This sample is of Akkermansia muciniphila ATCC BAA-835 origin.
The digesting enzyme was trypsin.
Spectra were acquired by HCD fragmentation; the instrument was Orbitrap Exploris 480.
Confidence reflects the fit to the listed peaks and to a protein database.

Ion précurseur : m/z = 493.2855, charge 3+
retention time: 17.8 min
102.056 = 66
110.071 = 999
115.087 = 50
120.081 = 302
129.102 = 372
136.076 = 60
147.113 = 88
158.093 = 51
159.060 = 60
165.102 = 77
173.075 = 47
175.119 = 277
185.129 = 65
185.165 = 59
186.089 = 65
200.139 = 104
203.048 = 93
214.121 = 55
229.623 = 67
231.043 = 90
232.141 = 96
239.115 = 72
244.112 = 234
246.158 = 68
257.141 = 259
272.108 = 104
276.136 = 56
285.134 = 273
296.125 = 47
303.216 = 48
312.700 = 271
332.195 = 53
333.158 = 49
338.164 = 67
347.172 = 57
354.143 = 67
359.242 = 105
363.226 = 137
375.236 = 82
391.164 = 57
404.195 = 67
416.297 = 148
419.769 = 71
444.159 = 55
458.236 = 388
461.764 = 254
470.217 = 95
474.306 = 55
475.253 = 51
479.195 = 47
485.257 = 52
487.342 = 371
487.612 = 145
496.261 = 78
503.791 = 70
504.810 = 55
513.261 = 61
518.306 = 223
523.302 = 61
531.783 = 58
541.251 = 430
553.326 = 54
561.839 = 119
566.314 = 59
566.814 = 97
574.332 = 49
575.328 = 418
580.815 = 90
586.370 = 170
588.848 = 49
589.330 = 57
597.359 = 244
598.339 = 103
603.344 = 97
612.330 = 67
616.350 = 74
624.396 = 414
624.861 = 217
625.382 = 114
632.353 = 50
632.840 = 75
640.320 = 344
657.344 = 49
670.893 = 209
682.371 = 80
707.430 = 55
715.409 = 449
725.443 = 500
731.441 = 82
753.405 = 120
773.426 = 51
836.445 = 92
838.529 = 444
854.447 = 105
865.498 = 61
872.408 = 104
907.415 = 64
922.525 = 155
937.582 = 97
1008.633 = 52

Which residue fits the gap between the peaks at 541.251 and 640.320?
A residue mass of 99.068, that of valine (V), matches the observed gap of 99.069.

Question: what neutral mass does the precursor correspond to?
1476.835 Da. Working: subtract the proton mass 1.00728 from the m/z, then multiply by 3.

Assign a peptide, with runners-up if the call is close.
HFANAVLTHALKR
Reliability: confident, 99%

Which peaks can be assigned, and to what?
imm H = 110.071, imm F = 120.081, y1-NH3 = 158.093, y1 = 175.119, internal AL = 185.129, internal AN = 186.089, y3-NH3 2+ = 200.139, internal TH = 239.115, a2 = 257.141, b2 = 285.134, y2 = 303.216, y5 2+ = 312.700, internal FAN = 333.158, b3-H2O = 338.164, y6 2+ = 363.226, internal FANA = 404.195, y3 = 416.297, y7 2+ = 419.769, b4 = 470.217, y4 = 487.342, prec-NH3 3+ = 487.612, b9 2+ = 496.261, y9 2+ = 504.810, a5 = 513.261, b10 2+ = 531.783, b5 = 541.251, y10-NH3 2+ = 553.326, y10 2+ = 561.839, y11-NH3 2+ = 588.848, y11 2+ = 597.359, a6 = 612.330, y5 = 624.396, b6 = 640.320, y12 2+ = 670.893, y6-H2O = 707.430, y6 = 725.443, b7 = 753.405, b8-H2O = 836.445, y7 = 838.529, b8 = 854.447, y8 = 937.582, y9 = 1008.633

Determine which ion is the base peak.
m/z 110.071 is identified as imm H, representing the immonium ion of histidine.

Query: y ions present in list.
y1, y2, y3, y4, y5, y6, y7, y8, y9, y10, y11 and y12.

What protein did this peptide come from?
Beta-hexosaminidase Amuc_2136 (Amuc_2136, B2UPR7), residues 423 to 435.

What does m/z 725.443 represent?
What appears at m/z 725.443 is y6, namely the last 6 residues (THALKR), charge 1+.